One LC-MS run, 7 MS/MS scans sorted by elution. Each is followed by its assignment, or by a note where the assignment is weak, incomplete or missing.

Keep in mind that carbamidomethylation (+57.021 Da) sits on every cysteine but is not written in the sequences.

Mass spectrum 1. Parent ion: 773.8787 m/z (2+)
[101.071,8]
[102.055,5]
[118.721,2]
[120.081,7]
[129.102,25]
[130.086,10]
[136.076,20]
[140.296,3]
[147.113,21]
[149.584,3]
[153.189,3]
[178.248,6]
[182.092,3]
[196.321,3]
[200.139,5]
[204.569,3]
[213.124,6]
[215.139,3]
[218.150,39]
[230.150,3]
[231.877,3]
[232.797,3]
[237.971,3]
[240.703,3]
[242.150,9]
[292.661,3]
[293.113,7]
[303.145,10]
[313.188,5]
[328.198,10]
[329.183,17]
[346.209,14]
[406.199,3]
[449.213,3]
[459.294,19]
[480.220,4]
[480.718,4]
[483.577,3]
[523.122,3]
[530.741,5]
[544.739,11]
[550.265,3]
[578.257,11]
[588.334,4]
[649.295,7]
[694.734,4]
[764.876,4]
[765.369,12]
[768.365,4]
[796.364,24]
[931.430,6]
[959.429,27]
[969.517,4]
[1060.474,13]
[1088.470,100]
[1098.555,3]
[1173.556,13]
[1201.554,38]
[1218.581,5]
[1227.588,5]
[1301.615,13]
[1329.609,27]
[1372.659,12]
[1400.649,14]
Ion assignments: 101.071: imm(Q) | 102.055: imm(E) | 120.081: imm(F) | 129.102: y1-H2O+ | 130.086: y1-NH3+ | 136.076: imm(Y) | 147.113: y1+ | 200.139: y2-H2O+ | 218.150: y2+ | 242.150: internal LQ | 293.113: internal YE | 303.145: b2-NH3+ | 313.188: internal LQA | 328.198: y3-H2O+ | 329.183: y3-NH3+ | 346.209: y3+ | 406.199: internal YEL | 449.213: b3+ | 459.294: y4+ | 480.220: b7++ | 480.718: b7++ iso1 | 544.739: b8++ | 550.265: a4+ | 578.257: b4+ | 588.334: y5+ | 649.295: b5+ | 764.876: p-H2O++ | 765.369: p-NH3++ | 768.365: a6+ | 796.364: b6+ | 931.430: a7+ | 959.429: b7+ | 1060.474: a8+ | 1088.470: b8+ | 1098.555: y9+ | 1173.556: a9+ | 1201.554: b9+ | 1227.588: y10+ | 1301.615: a10+ | 1329.609: b10+ | 1372.659: a11+ | 1400.649: b11+
Sequences that fit:
1) YREEAFYELQAK | 0.99
Formula: C71H103N17O22; Cleavages seen: 10 of 11

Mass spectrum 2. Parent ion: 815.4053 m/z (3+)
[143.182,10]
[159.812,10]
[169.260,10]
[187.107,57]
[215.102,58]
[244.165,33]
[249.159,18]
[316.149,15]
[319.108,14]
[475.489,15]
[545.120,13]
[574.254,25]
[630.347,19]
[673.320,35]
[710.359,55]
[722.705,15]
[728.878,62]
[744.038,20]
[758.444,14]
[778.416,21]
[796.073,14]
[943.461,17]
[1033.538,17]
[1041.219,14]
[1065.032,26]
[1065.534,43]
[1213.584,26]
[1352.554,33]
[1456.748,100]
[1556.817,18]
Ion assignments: 187.107: y3++ | 215.102: b2+ | 244.165: y2+ | 316.149: b3+ | 574.254: internal PTEM(ox)V | 630.347: y5+ | 673.320: internal PTEM(ox)VV | 710.359: y18+++ | 728.878: y12++ | 744.038: y19+++ | 758.444: y6+ | 778.416: y13++ | 1065.032: y18++ | 1065.534: y18++ iso1 | 1456.748: y12+
Sequences that fit:
1) DVTPTEM(ox)VVPIEETEKKEEPK | 0.90
Formula: C105H174N24O40S; Cleavages seen: 8 of 20

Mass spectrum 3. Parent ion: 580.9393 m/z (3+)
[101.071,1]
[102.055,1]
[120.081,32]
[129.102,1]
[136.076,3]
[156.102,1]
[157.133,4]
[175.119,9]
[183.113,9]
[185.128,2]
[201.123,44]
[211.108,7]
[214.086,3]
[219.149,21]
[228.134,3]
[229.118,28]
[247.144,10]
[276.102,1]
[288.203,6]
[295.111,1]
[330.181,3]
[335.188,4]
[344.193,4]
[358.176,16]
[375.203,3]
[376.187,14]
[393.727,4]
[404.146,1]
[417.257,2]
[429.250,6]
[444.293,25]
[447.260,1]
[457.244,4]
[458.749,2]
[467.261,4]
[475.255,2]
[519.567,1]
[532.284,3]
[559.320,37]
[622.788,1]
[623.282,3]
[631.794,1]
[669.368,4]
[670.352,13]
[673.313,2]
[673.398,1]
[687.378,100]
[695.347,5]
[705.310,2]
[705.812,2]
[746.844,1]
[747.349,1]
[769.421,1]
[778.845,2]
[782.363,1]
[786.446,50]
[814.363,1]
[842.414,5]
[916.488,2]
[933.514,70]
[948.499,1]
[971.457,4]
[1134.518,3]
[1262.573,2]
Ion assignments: 101.071: imm(Q) | 102.055: imm(E) | 120.081: imm(F) | 136.076: imm(Y) | 157.133: a2+ | 175.119: y1+ | 185.128: b2+ | 417.257: y3+ | 519.567: y11+++ | 532.284: y4+ | 622.788: y9-H2O++ | 623.282: y9-NH3++ | 631.794: y9++ | 673.313: y10-CH4SO++ | 695.347: y5+ | 705.310: y10++ | 705.812: y10++ iso1 | 746.844: y11-CH4SO++ | 747.349: y11-CH4SO++ iso1 | 778.845: y11++ | 782.363: y12-CH4SO++ | 814.363: y12++ | 842.414: y6+ | 971.457: y7+ | 1134.518: y8+ | 1262.573: y9+
Sequences that fit:
1) LAFM(ox)QYEFYDNKR | 0.90
Formula: C80H113N19O23S; Cleavages seen: 11 of 12

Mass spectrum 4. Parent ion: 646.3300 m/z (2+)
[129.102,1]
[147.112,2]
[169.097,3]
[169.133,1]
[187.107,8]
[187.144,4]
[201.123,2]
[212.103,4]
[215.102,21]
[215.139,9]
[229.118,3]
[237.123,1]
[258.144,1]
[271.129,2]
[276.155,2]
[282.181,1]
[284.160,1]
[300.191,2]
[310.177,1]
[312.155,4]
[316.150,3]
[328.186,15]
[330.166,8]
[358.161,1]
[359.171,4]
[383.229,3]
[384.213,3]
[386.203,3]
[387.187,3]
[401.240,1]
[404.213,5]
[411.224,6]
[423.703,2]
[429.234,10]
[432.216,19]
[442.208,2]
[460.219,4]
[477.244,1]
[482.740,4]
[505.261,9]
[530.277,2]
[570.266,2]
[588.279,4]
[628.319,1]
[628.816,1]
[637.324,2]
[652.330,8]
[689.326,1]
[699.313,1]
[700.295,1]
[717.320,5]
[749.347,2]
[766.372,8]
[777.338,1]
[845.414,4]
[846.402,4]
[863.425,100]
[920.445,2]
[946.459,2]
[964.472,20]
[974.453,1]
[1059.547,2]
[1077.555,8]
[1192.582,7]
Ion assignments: 129.102: y1-H2O+ | 147.112: y1+ | 187.107: a2+ | 187.144: internal LT-CO | 201.123: internal DL-CO | 212.103: internal PN | 215.102: b2+ | 215.139: internal LT | 229.118: internal DL | 258.144: y2-H2O+ | 276.155: y2+ | 300.191: a3+ | 310.177: b3-H2O+ | 312.155: internal DLT-H2O | 328.186: b3+ | 330.166: internal DLT | 359.171: internal PNF | 386.203: y3-H2O+ | 387.187: y3-NH3+ | 401.240: a4+ | 404.213: y3+ | 411.224: b4-H2O+ | 423.703: y7-NH3++ | 429.234: b4+ | 432.216: y7++ | 460.219: internal TPNF | 482.740: y8++ | 505.261: y4+ | 530.277: y9-H2O++ | 588.279: y10-NH3++ | 637.324: p-H2O++ | 652.330: y5+ | 717.320: internal PNFTQE | 749.347: y6-NH3+ | 766.372: y6+ | 845.414: y7-H2O+ | 846.402: y7-NH3+ | 863.425: y7+ | 946.459: y8-H2O+ | 964.472: y8+ | 1059.547: y9-H2O+ | 1077.555: y9+ | 1192.582: y10+
Sequences that fit:
1) VDLTPNFTQEK | 0.99
Formula: C57H90N14O20; Cleavages seen: 10 of 10

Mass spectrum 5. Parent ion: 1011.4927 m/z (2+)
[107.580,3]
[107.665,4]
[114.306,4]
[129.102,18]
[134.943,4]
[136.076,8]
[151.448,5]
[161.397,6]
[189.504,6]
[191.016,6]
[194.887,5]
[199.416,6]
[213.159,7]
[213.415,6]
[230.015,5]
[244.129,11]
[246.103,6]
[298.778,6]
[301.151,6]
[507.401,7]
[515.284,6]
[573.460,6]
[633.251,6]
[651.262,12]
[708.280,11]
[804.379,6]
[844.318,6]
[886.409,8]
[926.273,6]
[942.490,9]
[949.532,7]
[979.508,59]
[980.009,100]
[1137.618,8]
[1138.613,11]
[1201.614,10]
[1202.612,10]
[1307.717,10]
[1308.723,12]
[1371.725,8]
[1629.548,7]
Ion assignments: 129.102: y1-H2O+ | 136.076: imm(Y) | 633.251: b5-H2O+ | 651.262: b5+ | 708.280: b6+ | 942.490: y8+ | 949.532: y9-CH4SO+ | 1137.618: y11-CH4SO+ | 1138.613: y11-CH4SO+ iso1 | 1201.614: y11+ | 1202.612: y11+ iso1 | 1307.717: y13-CH4SO+ | 1308.723: y13-CH4SO+ iso1 | 1371.725: y13+
Sequences that fit:
1) YDDKEGISTAYISATM(ox)LK | 0.60
2) other | 0.40

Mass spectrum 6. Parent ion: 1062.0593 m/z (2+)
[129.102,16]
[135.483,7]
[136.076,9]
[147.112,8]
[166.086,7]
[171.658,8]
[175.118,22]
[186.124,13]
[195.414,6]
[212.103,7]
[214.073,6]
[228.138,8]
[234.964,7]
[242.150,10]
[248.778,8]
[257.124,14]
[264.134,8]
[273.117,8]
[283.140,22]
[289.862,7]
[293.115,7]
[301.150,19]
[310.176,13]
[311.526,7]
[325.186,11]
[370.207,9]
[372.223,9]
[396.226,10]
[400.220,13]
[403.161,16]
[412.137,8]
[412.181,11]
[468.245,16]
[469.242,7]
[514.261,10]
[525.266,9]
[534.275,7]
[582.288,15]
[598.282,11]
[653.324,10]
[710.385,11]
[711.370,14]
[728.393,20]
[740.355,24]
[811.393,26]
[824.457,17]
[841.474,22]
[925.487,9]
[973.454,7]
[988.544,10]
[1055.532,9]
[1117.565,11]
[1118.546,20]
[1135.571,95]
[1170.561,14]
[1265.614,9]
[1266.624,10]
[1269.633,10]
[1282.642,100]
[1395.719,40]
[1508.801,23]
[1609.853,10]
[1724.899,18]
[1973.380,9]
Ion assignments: 129.102: y1-H2O+ | 136.076: imm(Y) | 147.112: y1+ | 186.124: b2+ | 212.103: internal PN | 273.117: internal SAN | 283.140: b3-H2O+ | 301.150: b3+ | 310.176: y2+ | 325.186: internal PNL | 372.223: a4+ | 396.226: internal PNLA | 400.220: b4+ | 468.245: y4+ | 514.261: b5+ | 582.288: y5+ | 598.282: b6-NH3+ | 653.324: y6+ | 710.385: b7-H2O+ | 711.370: b7-NH3+ | 728.393: b7+ | 740.355: y7+ | 811.393: y8+ | 824.457: b8-NH3+ | 841.474: b8+ | 988.544: b9+ | 1117.565: y11-H2O+ | 1118.546: y11-NH3+ | 1135.571: y11+ | 1265.614: y12-NH3+ | 1266.624: y12-NH3+ iso1 | 1282.642: y12+ | 1395.719: y13+ | 1508.801: y14+ | 1609.853: y15+ | 1724.899: b17-H2O+
Sequences that fit:
1) GKDVNTLIFPNLASANSAYK | 0.99
Formula: C95H151N25O30; Cleavages seen: 15 of 19

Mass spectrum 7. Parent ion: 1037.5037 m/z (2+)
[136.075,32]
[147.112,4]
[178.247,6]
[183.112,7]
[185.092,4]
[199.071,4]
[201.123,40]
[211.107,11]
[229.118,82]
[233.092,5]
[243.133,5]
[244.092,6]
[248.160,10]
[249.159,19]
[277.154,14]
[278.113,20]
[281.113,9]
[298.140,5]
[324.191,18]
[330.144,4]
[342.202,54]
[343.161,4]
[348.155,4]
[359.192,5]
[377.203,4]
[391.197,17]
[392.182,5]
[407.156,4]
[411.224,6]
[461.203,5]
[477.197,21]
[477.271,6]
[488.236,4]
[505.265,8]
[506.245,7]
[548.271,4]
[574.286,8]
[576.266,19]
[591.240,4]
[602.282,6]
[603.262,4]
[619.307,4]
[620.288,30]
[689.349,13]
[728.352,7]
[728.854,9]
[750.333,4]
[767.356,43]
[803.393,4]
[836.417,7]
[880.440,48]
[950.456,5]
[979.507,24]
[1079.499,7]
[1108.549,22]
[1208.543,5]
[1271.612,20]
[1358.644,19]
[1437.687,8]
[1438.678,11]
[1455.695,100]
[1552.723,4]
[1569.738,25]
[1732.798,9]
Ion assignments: 136.075: imm(Y) | 147.112: y1+ | 185.092: internal PS | 201.123: a2+ | 211.107: b2-H2O+ | 229.118: b2+ | 244.092: internal NE | 248.160: y2+ | 249.159: internal LY-CO | 277.154: internal LY | 278.113: internal YN | 324.191: b3-H2O+ | 330.144: internal PSY-H2O | 342.202: b3+ | 348.155: internal PSY | 359.192: y3-H2O+ | 377.203: y3+ | 391.197: internal LYN | 392.182: internal YEV | 477.197: internal PSYE | 477.271: a4+ | 488.236: y4-H2O+ | 505.265: b4+ | 506.245: y4+ | 576.266: internal PSYEV | 602.282: b5-NH3+ | 603.262: y5-NH3+ | 619.307: b5+ | 620.288: y5+ | 689.349: internal PSYEVL | 728.352: y12++ | 728.854: y12++ iso1 | 750.333: y6-NH3+ | 767.356: y6+ | 803.393: b7+ | 880.440: y7+ | 979.507: y8+ | 1108.549: y9+ | 1271.612: y10+ | 1358.644: y11+ | 1437.687: b12-NH3+ | 1438.678: y12-NH3+ | 1455.695: y12+ | 1552.723: y13-NH3+ | 1569.738: y13+ | 1732.798: y14+
Sequences that fit:
1) EVLYNPSYEVLFNEETK | 0.99
Formula: C95H140N20O32; Cleavages seen: 15 of 16; Protein match: Phosphoenolpyruvate carboxykinase (ATP) (pckA, A0A2D3L7E1)

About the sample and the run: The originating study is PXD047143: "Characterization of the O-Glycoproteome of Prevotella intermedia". The sample was sourced from Prevotella intermedia ATCC 25611 = DSM 20706. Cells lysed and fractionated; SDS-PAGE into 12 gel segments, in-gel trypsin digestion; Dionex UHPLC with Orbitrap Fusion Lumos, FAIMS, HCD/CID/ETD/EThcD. Sample conditions: strain: ATCC 25611. Digestion protease: trypsin. Instrument = Orbitrap Fusion Lumos.